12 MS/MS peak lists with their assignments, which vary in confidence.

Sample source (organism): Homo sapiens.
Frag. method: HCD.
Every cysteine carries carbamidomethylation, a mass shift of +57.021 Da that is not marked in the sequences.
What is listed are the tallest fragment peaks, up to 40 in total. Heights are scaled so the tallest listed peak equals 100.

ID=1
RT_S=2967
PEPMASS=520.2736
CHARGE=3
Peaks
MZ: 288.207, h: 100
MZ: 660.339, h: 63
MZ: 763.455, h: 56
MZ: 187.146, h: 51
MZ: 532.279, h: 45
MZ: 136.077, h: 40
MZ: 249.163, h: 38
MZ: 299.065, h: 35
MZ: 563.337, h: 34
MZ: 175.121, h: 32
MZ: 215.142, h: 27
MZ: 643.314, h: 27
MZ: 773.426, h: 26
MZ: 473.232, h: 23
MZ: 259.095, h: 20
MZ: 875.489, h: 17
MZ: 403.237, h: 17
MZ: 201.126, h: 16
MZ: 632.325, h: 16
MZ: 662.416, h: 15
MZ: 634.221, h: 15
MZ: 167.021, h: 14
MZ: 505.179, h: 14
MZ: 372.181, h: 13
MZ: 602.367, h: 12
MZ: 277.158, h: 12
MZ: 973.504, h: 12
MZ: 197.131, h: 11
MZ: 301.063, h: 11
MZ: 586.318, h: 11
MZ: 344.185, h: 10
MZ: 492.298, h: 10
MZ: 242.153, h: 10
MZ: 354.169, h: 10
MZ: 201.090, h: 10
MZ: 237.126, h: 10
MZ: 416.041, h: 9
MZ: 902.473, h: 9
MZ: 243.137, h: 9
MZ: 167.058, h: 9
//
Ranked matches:
- TLEEIAELQEDIR [99%]
Fragment matches: 175.121 -> y1; 187.146 -> a2; 197.131 -> b2-18; 201.090 -> int(AE); 215.142 -> b2; 242.153 -> int(LQ); 243.137 -> int(LE); 259.095 -> int(EE); 288.207 -> y2; 344.185 -> b3; 354.169 -> int(LEE-18); 372.181 -> int(LEE); 403.237 -> y3; 473.232 -> b4; 532.279 -> y4; 586.318 -> b5; 643.314 -> y5-17; 660.339 -> y5; 773.426 -> y6; 902.473 -> y7; 973.504 -> y8

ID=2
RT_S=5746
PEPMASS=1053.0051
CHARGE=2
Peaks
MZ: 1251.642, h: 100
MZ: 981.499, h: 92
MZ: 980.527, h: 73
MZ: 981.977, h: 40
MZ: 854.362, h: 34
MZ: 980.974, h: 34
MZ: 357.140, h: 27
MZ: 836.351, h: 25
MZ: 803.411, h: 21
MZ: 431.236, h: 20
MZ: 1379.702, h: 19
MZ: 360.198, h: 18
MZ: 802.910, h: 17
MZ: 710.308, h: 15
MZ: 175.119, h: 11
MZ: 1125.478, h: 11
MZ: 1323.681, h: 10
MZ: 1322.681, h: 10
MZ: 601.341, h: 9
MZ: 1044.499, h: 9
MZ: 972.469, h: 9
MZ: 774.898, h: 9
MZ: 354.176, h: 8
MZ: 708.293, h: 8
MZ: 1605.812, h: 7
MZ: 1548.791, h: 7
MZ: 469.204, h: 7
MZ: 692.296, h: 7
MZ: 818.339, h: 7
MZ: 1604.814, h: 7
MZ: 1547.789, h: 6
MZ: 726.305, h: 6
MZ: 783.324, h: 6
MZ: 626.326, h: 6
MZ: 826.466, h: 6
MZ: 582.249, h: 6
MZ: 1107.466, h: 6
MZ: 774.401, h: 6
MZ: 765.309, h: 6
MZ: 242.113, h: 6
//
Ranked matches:
- (carb)-RGDEGPAGSPGVKGQPGADGPR [60%]
Fragment matches: 175.119 -> y1; 774.401 -> y17(2+); 774.898 -> y17(2+) isotope; 802.910 -> y18(2+); 803.411 -> y18(2+) isotope; 1044.499 -> p-17(2+); 1322.681 -> y14; 1323.681 -> y14 isotope; 1379.702 -> y15; 1547.789 -> y17; 1548.791 -> y17 isotope; 1604.814 -> y18; 1605.812 -> y18 isotope

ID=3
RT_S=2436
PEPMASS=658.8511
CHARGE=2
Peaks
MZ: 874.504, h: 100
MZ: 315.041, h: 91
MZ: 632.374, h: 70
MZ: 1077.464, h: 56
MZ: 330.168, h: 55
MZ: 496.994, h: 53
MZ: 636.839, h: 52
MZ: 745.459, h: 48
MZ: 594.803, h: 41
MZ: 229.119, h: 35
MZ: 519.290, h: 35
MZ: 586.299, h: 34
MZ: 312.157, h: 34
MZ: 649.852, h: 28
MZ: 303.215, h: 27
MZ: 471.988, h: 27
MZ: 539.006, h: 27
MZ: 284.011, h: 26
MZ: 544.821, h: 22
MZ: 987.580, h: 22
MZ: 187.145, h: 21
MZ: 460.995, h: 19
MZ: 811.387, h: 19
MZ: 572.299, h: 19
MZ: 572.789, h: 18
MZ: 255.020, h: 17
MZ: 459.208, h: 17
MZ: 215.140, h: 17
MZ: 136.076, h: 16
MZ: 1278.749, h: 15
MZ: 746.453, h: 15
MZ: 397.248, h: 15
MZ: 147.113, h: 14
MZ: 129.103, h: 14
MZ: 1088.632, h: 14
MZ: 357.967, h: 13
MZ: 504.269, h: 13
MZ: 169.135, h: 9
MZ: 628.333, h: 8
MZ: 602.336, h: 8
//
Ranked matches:
- IDTIEIITDRQ [40%]
- QTM(ox)HGILERSK as its M+1 isotope [15%]
More than one sequence is compatible with the scan.
Fragment matches for the leading candidate: 229.119 -> b2; 312.157 -> b3-18; 330.168 -> b3; 572.299 -> b5; 649.852 -> p-18(2+)

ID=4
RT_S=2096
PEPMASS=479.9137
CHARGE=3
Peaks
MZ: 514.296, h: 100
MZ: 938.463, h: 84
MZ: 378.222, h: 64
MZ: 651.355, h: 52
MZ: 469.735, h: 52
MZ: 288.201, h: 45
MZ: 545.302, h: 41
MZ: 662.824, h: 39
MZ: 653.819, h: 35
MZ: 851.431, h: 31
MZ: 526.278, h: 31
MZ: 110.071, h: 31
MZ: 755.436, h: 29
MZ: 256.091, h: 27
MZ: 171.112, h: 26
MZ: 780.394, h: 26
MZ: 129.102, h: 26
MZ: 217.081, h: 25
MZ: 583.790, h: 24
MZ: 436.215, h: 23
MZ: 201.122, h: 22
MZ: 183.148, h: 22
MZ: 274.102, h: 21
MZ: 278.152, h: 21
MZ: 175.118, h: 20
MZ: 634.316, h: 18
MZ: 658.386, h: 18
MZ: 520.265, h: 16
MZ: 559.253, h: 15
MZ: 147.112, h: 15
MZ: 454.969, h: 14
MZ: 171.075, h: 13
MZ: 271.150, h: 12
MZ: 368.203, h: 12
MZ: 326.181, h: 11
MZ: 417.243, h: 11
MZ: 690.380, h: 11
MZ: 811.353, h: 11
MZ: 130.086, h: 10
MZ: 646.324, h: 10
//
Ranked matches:
- IGTDISAQ(deam)HPELR [99%]
Fragment matches: 110.071 -> Imm-H; 171.112 -> b2; 175.118 -> y1; 201.122 -> int(IS); 217.081 -> int(TD); 256.091 -> int(GTD-18); 274.102 -> int(GTD); 288.201 -> y2; 326.181 -> y5(2+); 417.243 -> y3; 469.735 -> y8(2+); 514.296 -> y4; 526.278 -> y9(2+); 583.790 -> y10(2+); 634.316 -> y11(2+); 651.355 -> y5; 653.819 -> y12-18(2+); 662.824 -> y12(2+); 780.394 -> y6; 851.431 -> y7; 938.463 -> y8

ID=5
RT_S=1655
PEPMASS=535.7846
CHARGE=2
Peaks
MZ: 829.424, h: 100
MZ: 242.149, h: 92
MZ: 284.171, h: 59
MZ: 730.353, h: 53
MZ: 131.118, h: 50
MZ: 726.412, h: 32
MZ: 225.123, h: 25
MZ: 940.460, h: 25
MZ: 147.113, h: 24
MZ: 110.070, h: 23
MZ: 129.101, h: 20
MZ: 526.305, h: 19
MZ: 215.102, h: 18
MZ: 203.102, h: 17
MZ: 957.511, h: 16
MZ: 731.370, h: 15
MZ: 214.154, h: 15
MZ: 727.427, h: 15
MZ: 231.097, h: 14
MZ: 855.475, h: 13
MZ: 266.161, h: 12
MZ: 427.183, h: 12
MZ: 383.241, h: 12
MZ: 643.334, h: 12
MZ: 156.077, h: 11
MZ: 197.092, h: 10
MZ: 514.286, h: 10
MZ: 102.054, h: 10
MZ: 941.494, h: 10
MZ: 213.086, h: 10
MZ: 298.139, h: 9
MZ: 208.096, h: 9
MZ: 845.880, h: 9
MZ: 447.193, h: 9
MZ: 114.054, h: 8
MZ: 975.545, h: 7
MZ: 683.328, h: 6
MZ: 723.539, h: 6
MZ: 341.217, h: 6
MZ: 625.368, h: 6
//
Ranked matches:
- IQVSEMVHK [99%]
Fragment matches: 102.054 -> Imm-E; 110.070 -> Imm-H; 129.101 -> y1-18; 147.113 -> y1; 214.154 -> a2; 225.123 -> b2-17; 242.149 -> b2; 266.161 -> y2-18; 284.171 -> y2; 341.217 -> b3; 383.241 -> y3; 447.193 -> int(VSEM); 514.286 -> y4; 730.353 -> y6; 829.424 -> y7; 940.460 -> y8-17

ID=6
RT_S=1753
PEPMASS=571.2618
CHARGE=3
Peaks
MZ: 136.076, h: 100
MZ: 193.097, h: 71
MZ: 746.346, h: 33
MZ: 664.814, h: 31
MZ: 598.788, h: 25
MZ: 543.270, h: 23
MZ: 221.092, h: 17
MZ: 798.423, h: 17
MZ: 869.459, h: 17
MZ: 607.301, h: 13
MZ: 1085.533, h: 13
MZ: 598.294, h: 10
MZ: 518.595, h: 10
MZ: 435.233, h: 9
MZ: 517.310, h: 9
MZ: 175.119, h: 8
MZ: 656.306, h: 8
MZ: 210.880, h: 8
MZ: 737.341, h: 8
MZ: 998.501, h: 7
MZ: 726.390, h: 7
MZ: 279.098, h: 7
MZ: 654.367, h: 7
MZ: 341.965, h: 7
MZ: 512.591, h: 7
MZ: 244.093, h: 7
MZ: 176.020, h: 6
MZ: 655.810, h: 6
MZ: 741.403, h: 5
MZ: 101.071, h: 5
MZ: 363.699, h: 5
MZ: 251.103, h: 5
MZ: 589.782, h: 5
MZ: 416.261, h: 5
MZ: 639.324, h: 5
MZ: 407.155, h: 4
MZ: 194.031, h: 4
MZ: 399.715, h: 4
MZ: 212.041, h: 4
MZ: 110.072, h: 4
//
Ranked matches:
- GYYN(deam)QSEAGSHTIQR [95%]
Fragment matches: 101.071 -> Imm-Q; 110.072 -> Imm-H; 136.076 -> Imm-Y; 175.119 -> y1; 193.097 -> a2; 221.092 -> b2; 244.093 -> int(N(deam)Q); 251.103 -> int(YN(deam)-28); 279.098 -> int(YN(deam)); 399.715 -> y7(2+); 407.155 -> int(YN(deam)Q); 416.261 -> y3; 435.233 -> y8(2+); 517.310 -> y4; 543.270 -> y10(2+); 598.294 -> y11-18(2+); 598.788 -> y11-17(2+); 607.301 -> y11(2+); 654.367 -> y5; 655.810 -> y12-18(2+); 656.306 -> y12-17(2+); 664.814 -> y12(2+); 737.341 -> y13-18(2+); 741.403 -> y6; 746.346 -> y13(2+); 798.423 -> y7; 869.459 -> y8; 998.501 -> y9; 1085.533 -> y10

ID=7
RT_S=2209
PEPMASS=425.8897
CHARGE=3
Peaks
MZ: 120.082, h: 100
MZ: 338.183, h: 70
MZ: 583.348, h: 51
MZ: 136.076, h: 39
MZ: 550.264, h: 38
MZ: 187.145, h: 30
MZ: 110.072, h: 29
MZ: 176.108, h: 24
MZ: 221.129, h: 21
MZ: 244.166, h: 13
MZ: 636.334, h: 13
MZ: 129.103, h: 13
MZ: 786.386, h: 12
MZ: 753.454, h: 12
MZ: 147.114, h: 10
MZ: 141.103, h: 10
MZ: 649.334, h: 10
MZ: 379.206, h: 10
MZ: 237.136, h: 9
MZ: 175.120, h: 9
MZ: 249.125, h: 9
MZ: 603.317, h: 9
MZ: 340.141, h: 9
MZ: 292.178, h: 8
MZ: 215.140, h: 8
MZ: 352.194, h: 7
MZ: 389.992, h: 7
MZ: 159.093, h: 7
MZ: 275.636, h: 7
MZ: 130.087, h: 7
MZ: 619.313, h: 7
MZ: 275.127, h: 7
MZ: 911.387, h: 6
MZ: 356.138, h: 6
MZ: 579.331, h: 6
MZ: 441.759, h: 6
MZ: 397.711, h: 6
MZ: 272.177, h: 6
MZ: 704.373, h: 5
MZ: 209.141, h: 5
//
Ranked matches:
- FTLQHVPDYR [99%]
Fragment matches: 110.072 -> Imm-H; 120.082 -> Imm-F; 136.076 -> Imm-Y; 175.120 -> y1; 187.145 -> int(TL-28); 209.141 -> int(HV-28); 215.140 -> int(TL); 221.129 -> a2; 237.136 -> int(HV); 249.125 -> b2; 275.636 -> y4(2+); 338.183 -> y2; 550.264 -> y4; 649.334 -> y5; 786.386 -> y6

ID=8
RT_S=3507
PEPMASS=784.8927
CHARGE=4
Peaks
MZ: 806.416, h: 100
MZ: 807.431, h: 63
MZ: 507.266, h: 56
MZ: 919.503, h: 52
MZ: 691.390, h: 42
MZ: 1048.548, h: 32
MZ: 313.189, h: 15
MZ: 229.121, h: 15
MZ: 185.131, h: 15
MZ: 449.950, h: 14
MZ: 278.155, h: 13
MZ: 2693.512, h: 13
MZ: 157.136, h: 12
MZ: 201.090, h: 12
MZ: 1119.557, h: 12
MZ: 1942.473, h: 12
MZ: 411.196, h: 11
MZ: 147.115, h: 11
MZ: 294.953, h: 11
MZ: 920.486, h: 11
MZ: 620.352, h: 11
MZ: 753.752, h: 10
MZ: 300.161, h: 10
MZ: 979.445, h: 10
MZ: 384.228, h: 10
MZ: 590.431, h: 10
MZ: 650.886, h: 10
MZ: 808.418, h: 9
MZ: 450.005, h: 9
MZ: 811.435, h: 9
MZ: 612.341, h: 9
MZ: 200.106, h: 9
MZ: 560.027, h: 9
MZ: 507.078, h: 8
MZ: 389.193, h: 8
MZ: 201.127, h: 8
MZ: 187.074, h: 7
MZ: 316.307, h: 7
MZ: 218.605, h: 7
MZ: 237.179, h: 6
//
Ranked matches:
- VNRWKEMLDKCLTDLDAEIDALTQMK [90%]
Fragment matches: 147.115 -> y1; 157.136 -> int(AL-28); 185.131 -> int(AL); 187.074 -> int(DA); 201.090 -> int(AE); 201.127 -> int(LD-28); 229.121 -> int(LD); 278.155 -> y2; 300.161 -> int(LDA); 389.193 -> y3-17; 507.266 -> y4; 620.352 -> y5; 691.390 -> y6; 806.416 -> y7; 919.503 -> y8; 1048.548 -> y9

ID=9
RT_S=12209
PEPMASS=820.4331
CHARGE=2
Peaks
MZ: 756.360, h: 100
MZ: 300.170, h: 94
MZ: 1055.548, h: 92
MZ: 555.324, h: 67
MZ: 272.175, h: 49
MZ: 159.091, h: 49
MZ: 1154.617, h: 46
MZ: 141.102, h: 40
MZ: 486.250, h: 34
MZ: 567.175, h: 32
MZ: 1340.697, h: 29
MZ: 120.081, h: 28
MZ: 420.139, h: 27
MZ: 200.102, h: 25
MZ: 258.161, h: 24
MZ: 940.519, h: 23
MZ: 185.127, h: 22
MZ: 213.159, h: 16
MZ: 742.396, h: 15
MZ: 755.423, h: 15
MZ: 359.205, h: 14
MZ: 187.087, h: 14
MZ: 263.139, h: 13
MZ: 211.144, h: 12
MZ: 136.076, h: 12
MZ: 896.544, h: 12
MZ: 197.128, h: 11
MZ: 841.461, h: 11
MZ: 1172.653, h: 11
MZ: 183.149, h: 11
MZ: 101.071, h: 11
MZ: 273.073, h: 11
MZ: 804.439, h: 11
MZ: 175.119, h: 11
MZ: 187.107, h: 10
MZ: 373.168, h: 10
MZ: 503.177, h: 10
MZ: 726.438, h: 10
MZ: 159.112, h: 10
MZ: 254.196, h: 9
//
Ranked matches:
- LWWVN(deam)GQSLPVSPR [99%]
Fragment matches: 101.071 -> Imm-Q; 159.091 -> Imm-W; 159.112 -> int(VS-28); 175.119 -> y1; 183.149 -> int(LP-28); 187.107 -> int(VS); 197.128 -> int(PV); 211.144 -> int(LP); 272.175 -> y2; 300.170 -> b2; 359.205 -> y3; 373.168 -> int(WW); 486.250 -> b3; 555.324 -> y5; 940.519 -> y9; 1055.548 -> y10; 1154.617 -> y11; 1340.697 -> y12

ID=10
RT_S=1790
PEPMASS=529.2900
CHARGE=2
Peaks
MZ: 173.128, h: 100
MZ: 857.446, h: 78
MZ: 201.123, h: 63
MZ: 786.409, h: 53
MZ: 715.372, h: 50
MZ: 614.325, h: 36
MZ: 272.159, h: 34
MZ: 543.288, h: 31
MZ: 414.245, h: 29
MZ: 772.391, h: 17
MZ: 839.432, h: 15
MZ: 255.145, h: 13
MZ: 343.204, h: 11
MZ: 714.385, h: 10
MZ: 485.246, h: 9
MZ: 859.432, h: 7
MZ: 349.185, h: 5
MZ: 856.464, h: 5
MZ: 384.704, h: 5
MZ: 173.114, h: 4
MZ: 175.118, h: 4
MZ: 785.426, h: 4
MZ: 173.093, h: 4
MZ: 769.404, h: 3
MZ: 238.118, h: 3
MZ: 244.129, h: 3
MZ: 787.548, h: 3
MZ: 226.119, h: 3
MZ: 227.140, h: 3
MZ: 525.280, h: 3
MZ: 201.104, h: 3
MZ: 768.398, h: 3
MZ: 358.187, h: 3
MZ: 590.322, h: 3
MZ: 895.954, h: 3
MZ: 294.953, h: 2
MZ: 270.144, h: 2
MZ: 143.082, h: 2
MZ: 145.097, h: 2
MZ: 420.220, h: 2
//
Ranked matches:
- SLAATAQ(deam)AAPR [90%]
Fragment matches: 143.082 -> int(AA); 145.097 -> int(AT-28); 173.093 -> int(AT); 173.128 -> a2; 175.118 -> y1; 201.123 -> b2; 226.119 -> int(AAT-18); 244.129 -> int(AAT); 255.145 -> y2-17; 272.159 -> b3; 349.185 -> y7-18(2+); 358.187 -> y7(2+); 384.704 -> y8-18(2+); 414.245 -> y4; 420.220 -> y9-18(2+); 543.288 -> y5; 614.325 -> y6; 715.372 -> b8; 768.398 -> b9-18; 786.409 -> b9; 839.432 -> y9-18; 857.446 -> y9

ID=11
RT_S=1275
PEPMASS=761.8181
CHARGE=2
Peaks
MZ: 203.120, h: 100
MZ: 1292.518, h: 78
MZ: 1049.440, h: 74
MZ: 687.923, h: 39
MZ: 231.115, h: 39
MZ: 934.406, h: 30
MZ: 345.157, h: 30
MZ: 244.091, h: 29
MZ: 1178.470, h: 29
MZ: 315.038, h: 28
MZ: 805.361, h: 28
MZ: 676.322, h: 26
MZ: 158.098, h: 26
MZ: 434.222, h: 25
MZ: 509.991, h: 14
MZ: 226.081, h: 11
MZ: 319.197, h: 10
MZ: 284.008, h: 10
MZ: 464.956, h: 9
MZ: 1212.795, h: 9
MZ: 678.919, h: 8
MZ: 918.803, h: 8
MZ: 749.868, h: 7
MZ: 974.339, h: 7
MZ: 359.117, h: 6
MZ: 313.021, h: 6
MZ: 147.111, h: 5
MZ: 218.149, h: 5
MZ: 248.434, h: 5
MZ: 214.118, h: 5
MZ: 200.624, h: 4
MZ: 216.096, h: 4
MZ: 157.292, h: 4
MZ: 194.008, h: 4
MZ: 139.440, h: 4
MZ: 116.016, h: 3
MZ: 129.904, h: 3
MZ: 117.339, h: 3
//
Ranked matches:
- MVNEDEENQDTAK [99%]
Fragment matches: 147.111 -> y1; 203.120 -> a2; 214.118 -> int(VN); 216.096 -> int(NE-28); 218.149 -> y2; 226.081 -> int(NE-18); 231.115 -> b2; 244.091 -> int(NE); 319.197 -> y3; 345.157 -> b3; 359.117 -> int(NED); 434.222 -> y4; 676.322 -> y6; 805.361 -> y7; 934.406 -> y8; 1049.440 -> y9; 1178.470 -> y10; 1292.518 -> y11

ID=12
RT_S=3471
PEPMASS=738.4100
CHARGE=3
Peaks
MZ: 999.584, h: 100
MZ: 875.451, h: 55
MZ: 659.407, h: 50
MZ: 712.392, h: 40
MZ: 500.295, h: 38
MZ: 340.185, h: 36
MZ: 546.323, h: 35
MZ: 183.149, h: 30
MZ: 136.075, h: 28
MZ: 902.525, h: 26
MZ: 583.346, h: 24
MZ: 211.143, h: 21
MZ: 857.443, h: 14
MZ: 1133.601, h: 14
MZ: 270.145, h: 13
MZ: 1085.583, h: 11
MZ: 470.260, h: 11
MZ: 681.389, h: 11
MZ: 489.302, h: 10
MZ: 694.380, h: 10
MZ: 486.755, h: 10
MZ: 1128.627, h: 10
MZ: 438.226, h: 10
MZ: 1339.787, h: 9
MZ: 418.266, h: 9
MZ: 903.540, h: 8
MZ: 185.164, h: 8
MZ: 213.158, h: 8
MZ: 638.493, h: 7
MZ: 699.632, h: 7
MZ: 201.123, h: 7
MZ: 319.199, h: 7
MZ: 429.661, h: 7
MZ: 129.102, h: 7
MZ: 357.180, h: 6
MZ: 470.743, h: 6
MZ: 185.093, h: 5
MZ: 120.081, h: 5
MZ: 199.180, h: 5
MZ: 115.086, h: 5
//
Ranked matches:
- PATSILEYPIEPSGVLGAVATK [99%]
Fragment matches: 129.102 -> y1-18; 136.075 -> Imm-Y; 183.149 -> int(PI-28); 185.093 -> int(PS); 185.164 -> int(VL-28); 201.123 -> y4-17(2+); 211.143 -> int(PI); 213.158 -> int(VL); 270.145 -> b3; 319.199 -> y3; 340.185 -> int(PIE); 357.180 -> b4; 418.266 -> y4; 470.260 -> b5; 489.302 -> y5; 500.295 -> y11(2+); 546.323 -> y6; 583.346 -> b6; 659.407 -> y7; 694.380 -> b7-18; 712.392 -> b7; 857.443 -> b8-18; 875.451 -> b8; 902.525 -> y10; 999.584 -> y11; 1085.583 -> b10; 1128.627 -> y12